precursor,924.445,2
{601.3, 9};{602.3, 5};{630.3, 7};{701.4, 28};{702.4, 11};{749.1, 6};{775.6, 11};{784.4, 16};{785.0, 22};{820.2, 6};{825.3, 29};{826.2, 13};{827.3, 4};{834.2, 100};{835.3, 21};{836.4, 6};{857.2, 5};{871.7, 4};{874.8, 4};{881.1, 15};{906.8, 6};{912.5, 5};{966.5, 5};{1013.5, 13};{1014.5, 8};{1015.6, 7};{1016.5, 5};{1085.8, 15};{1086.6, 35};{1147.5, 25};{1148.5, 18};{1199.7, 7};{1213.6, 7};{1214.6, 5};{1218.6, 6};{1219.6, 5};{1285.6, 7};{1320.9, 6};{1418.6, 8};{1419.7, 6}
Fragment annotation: 1147.5 = y10, 1218.6 = y11, 630.3 = b6, 701.4 = b7, 912.5 = b9, 1013.5 = b10, 784.4 = b15(2+), 834.2 = b16(2+), 702.4 = b7 M+1, 1014.5 = b10 M+1, 1148.5 = y10 M+1, 1219.6 = y11 M+1
Interpretation: KVTDADAPNTPAWEAVY
Probability correct: 90%
Other possibilities: none
Calculated mass: 1846.8737 Da
Intensity explained: 46%
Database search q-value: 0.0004
Precursor neutral mass: 1846.875 Da
Residues the ladder does not order: K1-D6, P8-N9, P11-A15

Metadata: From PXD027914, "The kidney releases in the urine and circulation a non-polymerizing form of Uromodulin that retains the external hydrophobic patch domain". Sample origin: Homo sapiens. Sample details: method: Orbitrap Fusion Lumos, chymotrypsin digest, CID. Enzyme used for proteolysis: chymotrypsin. Fragmentation | CID. Fragments were measured at unit resolution, so match them within 0.5 m/z.